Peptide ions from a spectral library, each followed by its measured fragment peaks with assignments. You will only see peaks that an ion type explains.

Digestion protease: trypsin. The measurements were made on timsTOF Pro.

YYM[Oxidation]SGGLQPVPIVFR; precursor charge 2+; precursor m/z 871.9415
#1 327.131=14 [b2]
#2 474.166=8 [b3]
#3 600.201=7 [b5-H2O]
#4 611.243=7 [b6-CH4SO]
#5 618.217=9 [b5]
#6 631.387=85 [y5]
#7 760.324=13 [a7]
#8 788.328=53 [b7]
#9 827.508=100 [y7]
#10 862.942=12 [p-H2O 2+]
#11 888.388=9 [a8]
#12 898.374=7 [b8-H2O]
#13 899.365=7 [b8-NH3]
#14 916.378=36 [b8]
#15 955.564=29 [y8]
#16 1068.642=11 [y9]
#17 1112.493=9 [b10]
#18 1125.661=14 [y10]
#19 1269.722=20 [y12]
Match confidence: 0.99